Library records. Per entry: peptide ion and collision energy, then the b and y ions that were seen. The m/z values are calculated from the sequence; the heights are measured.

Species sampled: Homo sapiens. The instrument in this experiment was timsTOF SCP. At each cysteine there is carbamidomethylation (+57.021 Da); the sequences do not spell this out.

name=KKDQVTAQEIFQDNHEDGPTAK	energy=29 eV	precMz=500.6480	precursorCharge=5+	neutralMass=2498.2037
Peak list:
{257.197, 24} "b2"
{319.198, 44} "y3"
{372.224, 73} "b3"
{386.222, 100} "b7²⁺"
{416.250, 52} "y4"
{450.251, 58} "b8²⁺"
{473.272, 29} "y5"
{484.725, 87} "y9²⁺"
{500.283, 35} "b4"
{514.772, 63} "b9²⁺"
{542.239, 54} "y10²⁺"
{571.314, 35} "b10²⁺"
{588.299, 50} "y6"
{599.351, 55} "b5"
{606.268, 85} "y11²⁺"
{679.802, 43} "y12²⁺"
{700.399, 26} "b6"
{717.341, 34} "y7"
{771.436, 34} "b7"
{854.400, 23} "y8"
{899.495, 12} "b8"
{968.443, 39} "y9"
{1028.537, 28} "b9"
{1083.470, 31} "y10"
END

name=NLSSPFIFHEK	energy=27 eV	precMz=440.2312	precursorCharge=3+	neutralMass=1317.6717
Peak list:
{413.214, 68} "y3"
{459.248, 100} "y7²⁺"
{502.764, 57} "y8²⁺"
{560.283, 25} "y4"
{673.367, 26} "y5"
{820.435, 45} "y6"
{917.488, 53} "y7"
END

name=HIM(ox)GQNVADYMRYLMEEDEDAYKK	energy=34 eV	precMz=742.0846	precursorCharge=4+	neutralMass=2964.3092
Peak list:
{275.208, 35} "y2"
{349.158, 45} "b6²⁺"
{398.186, 29} "b3"
{398.692, 54} "b7²⁺"
{434.211, 82} "b8²⁺"
{434.706, 50} "y7²⁺"
{438.271, 38} "y3"
{455.207, 48} "b4"
{509.308, 48} "y4"
{563.749, 74} "y9²⁺"
{583.266, 47} "b5"
{624.335, 18} "y5"
{697.309, 48} "b6"
{753.378, 13} "y6"
{796.377, 33} "b7"
{798.358, 100} "b13²⁺"
{854.900, 38} "b14²⁺"
{867.414, 33} "b8"
{868.405, 34} "y7"
{910.913, 47} "y14²⁺"
{920.421, 44} "b15²⁺"
{982.441, 34} "b9"
{984.942, 27} "b16²⁺"
{992.445, 43} "y15²⁺"
{997.447, 24} "y8"
{1049.958, 52} "y16²⁺"
{1085.477, 42} "y17²⁺"
{1126.490, 26} "y9"
{1257.530, 13} "y10"
END

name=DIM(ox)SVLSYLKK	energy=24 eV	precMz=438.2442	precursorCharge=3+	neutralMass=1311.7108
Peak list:
{276.181, 96} "y4²⁺"
{388.292, 68} "y3"
{551.355, 100} "y4"
{562.254, 65} "b5"
{638.387, 67} "y5"
{675.338, 68} "b6"
{762.370, 68} "b7"
{925.434, 54} "b8"
{1038.518, 81} "b9"
END

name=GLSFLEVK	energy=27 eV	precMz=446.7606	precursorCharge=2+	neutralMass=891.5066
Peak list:
{246.181, 59} "y2"
{375.224, 49} "y3"
{488.308, 70} "y4"
{635.376, 30} "y5"
{722.408, 100} "y6"
END

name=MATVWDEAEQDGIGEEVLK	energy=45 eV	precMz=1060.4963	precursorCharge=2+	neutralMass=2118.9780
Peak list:
{260.197, 39} "y2"
{304.133, 39} "b3"
{359.265, 100} "y3"
{403.201, 48} "b4"
{488.308, 64} "y4"
{589.280, 52} "b5"
{617.350, 60} "y5"
{674.372, 46} "y6"
{704.307, 67} "b6"
{787.456, 19} "y7"
{833.350, 36} "b7"
{844.477, 20} "y8"
{904.387, 43} "b8"
{959.504, 46} "y9"
{1033.430, 35} "b9"
{1087.563, 20} "y10"
{1216.606, 25} "y11"
{1287.643, 6} "y12"
{1333.536, 6} "b12"
{1416.685, 49} "y13"
{1531.712, 51} "y14"
END

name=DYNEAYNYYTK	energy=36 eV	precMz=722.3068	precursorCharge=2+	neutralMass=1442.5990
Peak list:
{248.160, 65} "y2"
{279.098, 57} "b2"
{393.140, 55} "b3"
{411.224, 100} "y3"
{522.183, 52} "b4"
{574.287, 82} "y4"
{593.220, 62} "b5"
{688.330, 50} "y5"
{756.284, 40} "b6"
{851.393, 32} "y6"
{922.430, 95} "y7"
{1033.390, 26} "b8"
{1051.473, 54} "y8"
{1165.516, 40} "y9"
END

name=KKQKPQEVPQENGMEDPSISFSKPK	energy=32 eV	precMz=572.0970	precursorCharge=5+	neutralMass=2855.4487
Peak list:
{244.166, 62} "y2"
{347.200, 78} "y6²⁺"
{372.261, 51} "y3"
{385.256, 48} "b3"
{434.256, 66} "b7²⁺"
{447.258, 57} "y8²⁺"
{459.293, 56} "y4"
{483.790, 74} "b8²⁺"
{495.785, 51} "y9²⁺"
{513.351, 22} "b4"
{532.317, 43} "b9²⁺"
{553.298, 56} "y10²⁺"
{596.346, 64} "b10²⁺"
{606.361, 42} "y5"
{610.404, 37} "b5"
{660.867, 65} "b11²⁺"
{693.393, 100} "y6"
{711.850, 45} "y13²⁺"
{717.889, 28} "b12²⁺"
{738.462, 56} "b6"
{746.399, 41} "b13²⁺"
{806.477, 27} "y7"
{893.509, 35} "y8"
{966.573, 60} "b8"
{990.562, 33} "y9"
END

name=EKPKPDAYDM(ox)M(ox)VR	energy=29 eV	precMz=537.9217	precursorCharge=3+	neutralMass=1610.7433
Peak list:
{342.146, 100} "y5²⁺"
{421.223, 46} "y3"
{423.678, 58} "y6²⁺"
{459.196, 96} "y7²⁺"
{565.236, 72} "y9²⁺"
{568.258, 44} "y4"
{629.284, 53} "y10²⁺"
{677.810, 48} "y11²⁺"
{683.285, 54} "y5"
{741.858, 65} "y12²⁺"
{846.348, 30} "y6"
{917.386, 43} "y7"
{1129.465, 15} "y9"
END

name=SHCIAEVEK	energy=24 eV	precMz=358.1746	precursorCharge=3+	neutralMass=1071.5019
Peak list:
{225.098, 81} "b2"
{276.155, 61} "y2"
{375.224, 80} "y3"
{385.129, 100} "b3"
{498.213, 59} "b4"
{504.266, 68} "y4"
{569.250, 68} "b5"
{575.304, 27} "y5"
{698.293, 27} "b6"
END

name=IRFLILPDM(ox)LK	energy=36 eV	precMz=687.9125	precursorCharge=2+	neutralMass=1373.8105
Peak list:
{530.345, 81} "b4"
{619.312, 68} "y5"
{643.429, 67} "b5"
{756.513, 100} "b6"
{968.593, 57} "b8"
{1115.628, 61} "b9"
END

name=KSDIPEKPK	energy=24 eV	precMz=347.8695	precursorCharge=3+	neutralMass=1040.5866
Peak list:
{244.166, 93} "y2"
{331.161, 41} "b3"
{372.261, 66} "y3"
{444.245, 56} "b4"
{448.248, 100} "b8²⁺"
{501.303, 64} "y4"
{598.356, 60} "y5"
END

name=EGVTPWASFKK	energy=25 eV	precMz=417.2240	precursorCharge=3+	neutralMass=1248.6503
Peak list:
{432.242, 33} "y7²⁺"
{509.308, 43} "y4"
{532.300, 74} "y9²⁺"
{580.345, 48} "y5"
{766.425, 100} "y6"
{863.477, 46} "y7"
END

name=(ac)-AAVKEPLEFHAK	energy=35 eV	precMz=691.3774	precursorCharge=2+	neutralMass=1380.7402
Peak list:
{284.160, 66} "b3"
{355.209, 77} "y3"
{502.277, 51} "y4"
{541.298, 100} "b5"
{631.320, 44} "y5"
{744.404, 17} "y6"
{751.435, 34} "b7"
{841.457, 92} "y7"
{880.477, 65} "b8"
{970.499, 80} "y8"
{1027.546, 46} "b9"
{1098.594, 34} "y9"
{1164.605, 57} "b10"
END